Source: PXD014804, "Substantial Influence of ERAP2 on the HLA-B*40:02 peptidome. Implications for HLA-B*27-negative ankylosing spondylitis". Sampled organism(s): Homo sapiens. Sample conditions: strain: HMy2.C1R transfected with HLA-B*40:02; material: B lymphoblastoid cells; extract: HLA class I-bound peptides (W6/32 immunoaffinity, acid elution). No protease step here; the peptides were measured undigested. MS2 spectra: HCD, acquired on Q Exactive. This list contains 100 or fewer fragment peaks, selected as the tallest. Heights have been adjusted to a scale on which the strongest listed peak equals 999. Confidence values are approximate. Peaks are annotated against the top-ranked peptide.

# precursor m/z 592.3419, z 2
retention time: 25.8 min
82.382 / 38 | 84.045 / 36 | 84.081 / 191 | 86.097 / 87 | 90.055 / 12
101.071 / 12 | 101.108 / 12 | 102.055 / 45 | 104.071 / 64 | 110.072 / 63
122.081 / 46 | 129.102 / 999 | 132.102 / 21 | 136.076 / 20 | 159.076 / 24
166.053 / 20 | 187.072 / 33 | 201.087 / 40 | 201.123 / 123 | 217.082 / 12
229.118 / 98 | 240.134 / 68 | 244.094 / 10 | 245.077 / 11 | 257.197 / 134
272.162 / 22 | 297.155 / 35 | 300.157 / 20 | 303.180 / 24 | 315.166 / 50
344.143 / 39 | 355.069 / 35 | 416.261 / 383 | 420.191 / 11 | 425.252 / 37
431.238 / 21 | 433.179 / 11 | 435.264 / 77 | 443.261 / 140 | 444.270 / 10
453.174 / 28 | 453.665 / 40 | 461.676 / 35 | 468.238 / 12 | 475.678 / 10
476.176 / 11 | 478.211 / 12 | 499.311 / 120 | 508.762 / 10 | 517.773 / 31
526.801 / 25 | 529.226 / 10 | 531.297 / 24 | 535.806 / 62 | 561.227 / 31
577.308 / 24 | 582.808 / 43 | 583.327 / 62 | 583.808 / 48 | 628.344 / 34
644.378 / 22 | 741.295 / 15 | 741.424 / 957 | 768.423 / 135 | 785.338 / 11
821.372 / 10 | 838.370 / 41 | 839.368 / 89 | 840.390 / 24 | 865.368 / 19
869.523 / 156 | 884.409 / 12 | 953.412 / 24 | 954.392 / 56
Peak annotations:
- immonium E-H2O, 84.05
- immonium K-NH3, 84.08
- immonium L/I, 86.10
- immonium Q, 101.07
- immonium K, 101.11
- immonium E, 102.06
- y1, 132.10
- a2, 159.08
- b2, 187.07
- internal-ID-CO, 201.12
- internal-ID, 229.12
- internal-DQ, 244.09
- internal-KK, 257.20
- b3-H2O, 297.16
- b3, 315.17
- y3, 416.26
- b4-H2O, 425.25
- y7++, 435.26
- b4, 443.26
- y8++, 499.31
- b9++, 526.80
- y5, 644.38
- y6, 741.42
- b7, 768.42
- y7, 869.52
Best match: GEKKPIDQRL
Est. probability: 0.99
Competing matches: -
Modifications: none
Formula: C51H90N16O16
Error: -2.4 ppm
Matched intensity: 55%
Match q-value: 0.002
From protein: 26S proteasome non-ATPase regulatory subunit 1 (PSMD1, Q99460)
Protein positions: 121-130
Protein's organism: Homo sapiens
Stretches of unproven order: G1-E2, I6-D7, Q8-R9